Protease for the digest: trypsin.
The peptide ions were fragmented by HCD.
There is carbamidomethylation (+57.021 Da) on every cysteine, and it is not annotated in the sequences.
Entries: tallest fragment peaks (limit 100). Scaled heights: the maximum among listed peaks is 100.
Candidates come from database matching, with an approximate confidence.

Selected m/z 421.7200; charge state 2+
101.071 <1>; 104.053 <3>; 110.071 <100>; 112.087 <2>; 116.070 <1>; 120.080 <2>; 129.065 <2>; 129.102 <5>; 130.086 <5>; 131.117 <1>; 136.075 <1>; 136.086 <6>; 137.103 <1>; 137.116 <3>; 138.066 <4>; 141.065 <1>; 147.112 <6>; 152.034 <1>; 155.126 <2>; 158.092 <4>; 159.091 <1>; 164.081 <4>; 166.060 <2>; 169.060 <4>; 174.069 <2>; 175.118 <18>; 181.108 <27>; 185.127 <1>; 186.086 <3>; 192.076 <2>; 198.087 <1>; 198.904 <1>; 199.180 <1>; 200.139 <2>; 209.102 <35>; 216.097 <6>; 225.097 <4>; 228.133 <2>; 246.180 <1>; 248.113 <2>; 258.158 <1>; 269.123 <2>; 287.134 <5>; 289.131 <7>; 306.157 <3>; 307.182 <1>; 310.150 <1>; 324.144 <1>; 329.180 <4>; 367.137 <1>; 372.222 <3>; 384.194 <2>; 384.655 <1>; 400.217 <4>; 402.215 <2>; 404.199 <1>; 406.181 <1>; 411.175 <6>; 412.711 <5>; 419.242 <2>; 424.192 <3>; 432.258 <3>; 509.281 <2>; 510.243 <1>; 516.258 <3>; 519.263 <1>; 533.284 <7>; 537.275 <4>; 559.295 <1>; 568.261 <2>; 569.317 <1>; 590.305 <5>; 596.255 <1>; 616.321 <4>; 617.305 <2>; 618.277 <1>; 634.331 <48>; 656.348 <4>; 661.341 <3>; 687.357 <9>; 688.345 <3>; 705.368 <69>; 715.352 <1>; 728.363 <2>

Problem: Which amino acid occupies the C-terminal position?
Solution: Arginine [R].

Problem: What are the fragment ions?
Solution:
mz,ion
175.12,y1
306.16,y2
419.24,y3
533.28,y4
634.33,y5
705.37,y6
209.10,b2
310.15,b3
424.19,b4
537.28,b5
158.09,y1-17
289.13,y2-17
402.22,y3-17
516.26,y4-17
616.32,y5-18
617.31,y5-17
687.36,y6-18
688.35,y6-17
406.18,b4-18
519.26,b5-18
181.11,a2
509.28,a5
412.71,p-18^2+
198.09,TN-18 internal
200.14,NI-28 internal
216.10,TN internal
228.13,NI internal
269.12,ATN-18 internal
287.13,ATN internal
329.18,TNI internal
400.22,ATNI internal
104.05,M immonium
110.07,H immonium
112.09,R-17 immonium

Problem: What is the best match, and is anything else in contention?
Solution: {"HATNIMR": "probable"}

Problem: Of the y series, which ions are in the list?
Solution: y1, y2, y3, y4, y5 and y6.

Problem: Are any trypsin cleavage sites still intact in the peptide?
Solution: Zero missed sites.